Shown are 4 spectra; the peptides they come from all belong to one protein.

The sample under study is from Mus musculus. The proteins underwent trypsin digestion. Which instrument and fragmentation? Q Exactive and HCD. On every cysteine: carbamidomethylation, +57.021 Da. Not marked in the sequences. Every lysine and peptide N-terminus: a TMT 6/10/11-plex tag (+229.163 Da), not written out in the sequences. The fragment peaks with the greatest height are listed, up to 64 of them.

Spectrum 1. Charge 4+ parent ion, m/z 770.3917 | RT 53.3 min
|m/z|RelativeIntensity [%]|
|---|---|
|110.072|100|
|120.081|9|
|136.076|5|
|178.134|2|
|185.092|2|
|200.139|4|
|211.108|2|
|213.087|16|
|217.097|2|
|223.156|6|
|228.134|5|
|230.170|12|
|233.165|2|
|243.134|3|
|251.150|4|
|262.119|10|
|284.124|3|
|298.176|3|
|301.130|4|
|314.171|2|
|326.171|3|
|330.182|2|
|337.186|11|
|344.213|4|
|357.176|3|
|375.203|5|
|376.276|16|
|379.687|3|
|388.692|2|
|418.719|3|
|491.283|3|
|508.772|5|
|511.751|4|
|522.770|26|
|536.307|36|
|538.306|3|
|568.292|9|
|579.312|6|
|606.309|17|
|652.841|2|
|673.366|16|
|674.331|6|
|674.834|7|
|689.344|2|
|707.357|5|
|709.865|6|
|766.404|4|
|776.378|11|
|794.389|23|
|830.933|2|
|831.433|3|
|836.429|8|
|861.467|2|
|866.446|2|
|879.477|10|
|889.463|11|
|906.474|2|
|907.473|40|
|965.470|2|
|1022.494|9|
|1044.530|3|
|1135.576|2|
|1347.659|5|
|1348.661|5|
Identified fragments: y_1 at 376.28 | y_2 at 536.31 | y_3 at 673.37 | y_3++ at 337.19 | y_4 at 836.43 | y_4++ at 418.72 | y_5 at 965.47 | y_6 at 1022.49 | y_6++ at 511.75 | y_7 at 1135.58 | y_7++ at 568.29 | y_9 at 1347.66 | y_9++ at 674.33 | b_1 at 344.21 | b_2 at 491.28 | b_3 at 606.31 | b_4 at 707.36 | b_5 at 794.39 | b_6 at 907.47 | b_7 at 1044.53 | b_7++ at 522.77 | b_8++ at 579.31 | b_9++ at 652.84 | b_10++ at 709.87 | b_11++ at 766.40 | b_12++ at 830.93 | b_13++ at 866.45 | b_4-H2O at 689.34 | b_5-H2O at 776.38 | b_6-H2O at 889.46 | a_6 at 879.48 | int. PD-CO at 185.09 | int. NL-CO at 200.14 | int. PD at 213.09 | int. LH-CO at 223.16 | int. NL at 228.13 | int. LE at 243.13 | int. LH at 251.15 | int. FN at 262.12 | int. APD at 284.12 | int. YH at 301.13 | int. LEA at 314.17 | int. PDI at 326.17 | int. NLE at 357.18 | int. IFN at 375.20 | Imm-H at 110.07 | Imm-F at 120.08 | Imm-Y at 136.08 | whole tag at 230.17 | y_9++ isotope at 674.83 | b_12++ isotope at 831.43 | y_9 isotope at 1348.66
What it could be:
1. NFDTSLHIFNLEAPDIGEYHCK, probability 99%

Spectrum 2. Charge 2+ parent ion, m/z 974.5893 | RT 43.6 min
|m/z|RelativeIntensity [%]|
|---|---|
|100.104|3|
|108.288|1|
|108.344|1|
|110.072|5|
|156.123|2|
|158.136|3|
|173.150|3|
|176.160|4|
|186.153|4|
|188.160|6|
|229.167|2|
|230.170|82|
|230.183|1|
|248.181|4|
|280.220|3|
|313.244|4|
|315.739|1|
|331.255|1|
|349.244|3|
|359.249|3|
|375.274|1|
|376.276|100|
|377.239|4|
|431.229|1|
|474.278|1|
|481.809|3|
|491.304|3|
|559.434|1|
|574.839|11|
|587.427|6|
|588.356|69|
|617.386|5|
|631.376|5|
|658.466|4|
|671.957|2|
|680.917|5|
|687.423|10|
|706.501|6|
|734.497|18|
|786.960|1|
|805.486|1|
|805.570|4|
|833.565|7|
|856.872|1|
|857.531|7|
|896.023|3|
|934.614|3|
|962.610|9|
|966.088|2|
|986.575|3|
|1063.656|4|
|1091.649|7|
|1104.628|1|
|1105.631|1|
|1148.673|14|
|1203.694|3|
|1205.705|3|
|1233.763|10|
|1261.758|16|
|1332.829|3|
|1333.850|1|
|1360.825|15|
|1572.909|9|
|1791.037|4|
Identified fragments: y_1 at 376.28 | y_2 at 491.30 | y_3 at 588.36 | y_4 at 687.42 | y_6 at 857.53 | y_7 at 986.58 | b_1 at 377.24 | b_2 at 734.50 | b_3 at 833.57 | b_4 at 962.61 | b_5 at 1091.65 | b_6 at 1148.67 | b_6++ at 574.84 | b_7 at 1261.76 | b_7++ at 631.38 | b_8 at 1360.83 | b_8++ at 680.92 | b_10 at 1572.91 | b_10++ at 786.96 | y_1-NH3 at 359.25 | y_2-NH3 at 474.28 | a_1 at 349.24 | a_2 at 706.50 | a_3 at 805.57 | a_4 at 934.61 | a_5 at 1063.66 | a_7 at 1233.76 | a_8 at 1332.83 | whole tag at 230.17
What it could be:
1. FKVEEGIVPDK, probability 99%

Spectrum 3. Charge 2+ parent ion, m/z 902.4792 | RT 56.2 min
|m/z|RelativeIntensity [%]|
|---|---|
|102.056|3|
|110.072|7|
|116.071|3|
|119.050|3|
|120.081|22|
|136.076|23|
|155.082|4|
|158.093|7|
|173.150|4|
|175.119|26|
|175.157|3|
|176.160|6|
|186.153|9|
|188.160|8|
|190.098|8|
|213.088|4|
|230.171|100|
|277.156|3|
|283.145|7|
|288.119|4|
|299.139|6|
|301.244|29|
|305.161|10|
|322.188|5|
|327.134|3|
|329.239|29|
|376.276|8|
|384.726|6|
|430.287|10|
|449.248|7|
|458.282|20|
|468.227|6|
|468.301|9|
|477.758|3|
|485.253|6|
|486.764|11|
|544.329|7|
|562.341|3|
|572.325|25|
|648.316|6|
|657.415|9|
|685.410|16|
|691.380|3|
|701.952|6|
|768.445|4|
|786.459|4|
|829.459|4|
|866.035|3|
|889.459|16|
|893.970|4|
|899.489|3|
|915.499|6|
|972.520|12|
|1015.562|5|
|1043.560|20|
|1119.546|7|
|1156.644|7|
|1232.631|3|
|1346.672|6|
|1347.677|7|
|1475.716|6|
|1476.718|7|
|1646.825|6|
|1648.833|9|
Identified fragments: y_1 at 175.12 | y_2 at 322.19 | y_3 at 485.25 | y_4 at 648.32 | y_7 at 889.46 | y_9 at 1119.55 | y_10 at 1232.63 | y_11 at 1346.67 | y_12 at 1475.72 | b_1 at 329.24 | b_2 at 458.28 | b_3 at 572.33 | b_4 at 685.41 | b_5 at 786.46 | b_6 at 915.50 | b_7 at 972.52 | b_8 at 1043.56 | b_9 at 1156.64 | y_1-NH3 at 158.09 | y_2-NH3 at 305.16 | y_3-NH3 at 468.23 | b_5-H2O at 768.45 | a_1 at 301.24 | a_2 at 430.29 | a_3 at 544.33 | a_4 at 657.42 | a_8 at 1015.56 | precursor-NH3++ at 893.97 | int. IY at 277.16 | int. TEG at 288.12 | int. YY-CO at 299.14 | int. YY at 327.13 | Imm-E at 102.06 | Imm-F at 120.08 | Imm-Y at 136.08 | whole tag at 230.17 | y_11 isotope at 1347.68 | y_12 isotope at 1476.72
What it could be:
1. VENLTEGAIYYFR, probability 99%

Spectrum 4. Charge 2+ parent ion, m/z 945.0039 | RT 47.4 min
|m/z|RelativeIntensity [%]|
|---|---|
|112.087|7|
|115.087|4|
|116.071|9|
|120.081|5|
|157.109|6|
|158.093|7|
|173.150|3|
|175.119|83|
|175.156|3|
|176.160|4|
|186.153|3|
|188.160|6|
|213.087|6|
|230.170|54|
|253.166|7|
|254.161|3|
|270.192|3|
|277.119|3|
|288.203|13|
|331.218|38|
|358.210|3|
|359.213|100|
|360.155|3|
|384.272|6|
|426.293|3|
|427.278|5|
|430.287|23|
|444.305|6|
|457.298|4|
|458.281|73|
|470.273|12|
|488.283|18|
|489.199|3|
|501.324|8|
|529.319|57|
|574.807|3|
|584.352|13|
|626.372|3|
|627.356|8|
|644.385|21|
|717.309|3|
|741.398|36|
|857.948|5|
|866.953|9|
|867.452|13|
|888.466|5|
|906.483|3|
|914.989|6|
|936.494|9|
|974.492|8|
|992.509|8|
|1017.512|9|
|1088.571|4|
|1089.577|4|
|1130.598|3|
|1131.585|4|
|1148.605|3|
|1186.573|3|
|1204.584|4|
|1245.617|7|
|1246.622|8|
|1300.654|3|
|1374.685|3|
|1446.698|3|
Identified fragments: y_1 at 175.12 | y_2 at 331.22 | y_3 at 444.31 | y_5 at 644.39 | y_9 at 1148.61 | y_9++ at 574.81 | b_1 at 359.21 | b_2 at 458.28 | b_3 at 529.32 | b_4 at 626.37 | b_5 at 741.40 | b_6 at 888.47 | b_7 at 1017.51 | b_8 at 1130.60 | b_9 at 1245.62 | b_13++ at 857.95 | y_1-H2O at 157.11 | y_1-NH3 at 158.09 | y_3-H2O at 426.29 | y_3-NH3 at 427.28 | y_5-NH3 at 627.36 | y_9-NH3 at 1131.59 | a_2 at 430.29 | a_3 at 501.32 | precursor-NH3++ at 936.49 | int. PD at 213.09 | int. LR at 270.19 | int. FE at 277.12 | int. PDF at 360.16 | int. AELR at 470.27 | int. PDFE at 489.20 | int. PDFELD at 717.31 | Imm-R-NH3 at 112.09 | Imm-F at 120.08 | whole tag at 230.17 | b_9 isotope at 1246.62
What it could be:
1. EVAPDFELDAELRR, probability 99%

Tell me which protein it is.
Titin (Ttn, A2ASS6).